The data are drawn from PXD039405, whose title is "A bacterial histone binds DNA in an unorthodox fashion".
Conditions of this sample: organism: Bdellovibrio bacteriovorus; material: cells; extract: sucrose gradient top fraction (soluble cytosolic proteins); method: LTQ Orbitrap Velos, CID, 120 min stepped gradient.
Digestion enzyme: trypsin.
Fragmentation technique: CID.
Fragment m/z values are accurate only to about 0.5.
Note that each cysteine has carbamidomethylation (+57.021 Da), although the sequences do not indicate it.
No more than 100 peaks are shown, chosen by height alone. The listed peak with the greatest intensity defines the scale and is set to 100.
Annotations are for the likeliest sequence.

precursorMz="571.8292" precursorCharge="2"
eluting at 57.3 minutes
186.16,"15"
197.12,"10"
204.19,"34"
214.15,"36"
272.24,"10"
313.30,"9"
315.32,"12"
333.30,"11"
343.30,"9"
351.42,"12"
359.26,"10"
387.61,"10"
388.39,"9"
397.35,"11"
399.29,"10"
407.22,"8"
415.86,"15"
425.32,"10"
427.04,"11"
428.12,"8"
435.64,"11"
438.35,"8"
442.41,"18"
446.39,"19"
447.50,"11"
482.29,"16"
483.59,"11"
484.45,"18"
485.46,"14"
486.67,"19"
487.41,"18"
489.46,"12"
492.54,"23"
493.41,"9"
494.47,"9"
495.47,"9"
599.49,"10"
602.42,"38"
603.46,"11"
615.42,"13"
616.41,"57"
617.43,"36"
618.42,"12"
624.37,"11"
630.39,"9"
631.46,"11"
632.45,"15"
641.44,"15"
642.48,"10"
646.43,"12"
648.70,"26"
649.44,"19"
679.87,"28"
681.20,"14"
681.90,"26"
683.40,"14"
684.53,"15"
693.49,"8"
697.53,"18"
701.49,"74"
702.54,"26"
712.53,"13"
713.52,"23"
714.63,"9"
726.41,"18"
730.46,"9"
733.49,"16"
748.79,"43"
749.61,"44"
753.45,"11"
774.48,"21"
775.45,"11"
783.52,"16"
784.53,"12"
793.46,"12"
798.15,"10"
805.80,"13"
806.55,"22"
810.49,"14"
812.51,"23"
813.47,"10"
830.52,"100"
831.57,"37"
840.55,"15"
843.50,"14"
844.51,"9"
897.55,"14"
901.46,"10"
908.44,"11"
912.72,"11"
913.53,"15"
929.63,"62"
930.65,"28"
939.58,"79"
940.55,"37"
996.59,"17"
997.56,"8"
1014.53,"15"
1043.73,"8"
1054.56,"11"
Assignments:
* 204.19 = y2
* 333.30 = y3
* 446.39 = y4
* 602.42 = y5
* 701.49 = y6
* 351.42 = y6(2+)
* 830.52 = y7
* 929.63 = y8
* 1043.73 = y9
* 214.15 = b2
* 313.30 = b3
* 442.41 = b4
* 697.53 = b6
* 810.49 = b7
* 939.58 = b8
* 996.59 = b9
* 812.51 = y7-H2O
* 197.12 = b2-NH3
* 425.32 = b4-NH3
* 793.46 = b7-NH3
* 186.16 = a2 or y2-H2O
* 603.46 = y5 iso1
* 702.54 = y6 iso1
* 831.57 = y7 iso1
* 930.65 = y8 iso1
* 940.55 = b8 iso1
* 997.56 = b9 iso1
Call: VNVEVRLEGK (secure)
Share of listed intensity explained: 41%; Backbone bonds with an ion: 9 of 9; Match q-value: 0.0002; Species: Bdellovibrio bacteriovorus; Neutral mass: 1141.644 Da